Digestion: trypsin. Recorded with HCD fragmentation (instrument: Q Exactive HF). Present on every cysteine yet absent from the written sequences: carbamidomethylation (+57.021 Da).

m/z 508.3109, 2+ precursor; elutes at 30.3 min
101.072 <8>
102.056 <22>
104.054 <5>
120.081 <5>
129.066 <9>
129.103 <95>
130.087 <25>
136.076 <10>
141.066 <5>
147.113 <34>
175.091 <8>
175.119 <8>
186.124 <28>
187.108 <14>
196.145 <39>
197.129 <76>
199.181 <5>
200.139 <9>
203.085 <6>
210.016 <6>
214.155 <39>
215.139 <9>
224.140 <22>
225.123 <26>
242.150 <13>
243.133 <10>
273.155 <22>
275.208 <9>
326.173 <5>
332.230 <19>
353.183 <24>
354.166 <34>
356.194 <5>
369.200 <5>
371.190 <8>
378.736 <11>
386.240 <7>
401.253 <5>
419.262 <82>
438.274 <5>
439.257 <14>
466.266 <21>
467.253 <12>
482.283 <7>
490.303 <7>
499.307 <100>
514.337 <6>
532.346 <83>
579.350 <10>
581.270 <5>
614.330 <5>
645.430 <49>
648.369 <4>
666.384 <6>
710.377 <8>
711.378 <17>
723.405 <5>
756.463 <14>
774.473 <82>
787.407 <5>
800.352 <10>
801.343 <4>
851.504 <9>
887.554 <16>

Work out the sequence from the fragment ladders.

Since the precursor at m/z 508.3109 has charge 2+, its neutral mass is 1014.607 Da.

y fragments, read from the C-terminus, starting with one water and one proton (19.018):
y1 147.113: +128.095 = K
y2 275.208: +128.095 = K
y3 332.230: +57.022 = G
y4 419.262: +87.032 = S
y5 532.346: +113.084 = L/I
y6 645.430: +113.084 = L/I
y7 774.473: +129.043 = E
y8 887.554: +113.081 = L/I
From the last y ion to the whole peptide (MH+): 128.06 = Q

b-ion series, N-terminus onward, starting at 1.007 (a proton):
b2 242.150: +241.143 = a gap that fits L/I + Q (order open)
b3 371.190: +129.040 = E

The sequence assigned to this spectrum is QLEIISGKK, and its computed mass is 1014.607 Da. These steps cannot tell L from I.

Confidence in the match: very high
Identified fragments: 147.113 -> y1, 275.208 -> y2, 332.230 -> y3, 419.262 -> y4, 532.346 -> y5, 645.430 -> y6, 774.473 -> y7, 887.554 -> y8, 242.150 -> b2, 371.190 -> b3, 129.103 -> y1-H2O, 130.087 -> y1-NH3, 401.253 -> y4-H2O, 514.337 -> y5-H2O, 756.463 -> y7-H2O, 378.736 -> y7-H2O++, 224.140 -> b2-H2O, 225.123 -> b2-NH3, 353.183 -> b3-H2O, 354.166 -> b3-NH3, 466.266 -> b4-H2O, 467.253 -> b4-NH3, 579.350 -> b5-H2O, 666.384 -> b6-H2O, 723.405 -> b7-H2O, 851.504 -> b8-H2O, 101.072 -> a1, 214.155 -> a2, 499.307 -> prec-H2O++, 186.124 -> internal GK, 215.139 -> internal LE-CO, 243.133 -> internal LE, 273.155 -> internal SGK, 386.240 -> internal ISGK, 102.056 -> imm. E